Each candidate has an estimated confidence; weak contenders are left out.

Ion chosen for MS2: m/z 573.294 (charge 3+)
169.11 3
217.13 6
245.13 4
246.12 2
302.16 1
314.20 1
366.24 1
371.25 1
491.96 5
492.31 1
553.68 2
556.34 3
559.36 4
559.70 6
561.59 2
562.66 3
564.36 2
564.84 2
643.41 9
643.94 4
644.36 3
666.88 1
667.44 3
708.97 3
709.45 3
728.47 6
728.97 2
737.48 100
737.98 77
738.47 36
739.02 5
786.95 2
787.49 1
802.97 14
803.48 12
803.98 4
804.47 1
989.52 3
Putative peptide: IMGMSLAHGGHLTHGAK, fairly confident
Chemical formula: C73H120N24O20S2; Share of listed intensity explained: 40%; Cleavages seen: 4 of 16; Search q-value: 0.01; Order not shown by the fragments: S5-K17
Explained peaks: {"643.41": "y13²⁺", "708.97": "y14²⁺", "737.48": "y15²⁺", "802.97": "y16²⁺", "245.13": "b2", "302.16": "b3", "728.47": "y15-H2O²⁺"}

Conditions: In terms of species, the sample is from Acidithiobacillus caldus. Conditions of this sample: material: planktonic cells. Proteins were proteolysed with trypsin. Mass spectrometer: LTQ Orbitrap Elite. Fragment masses are of low resolution, good to about 0.5 m/z.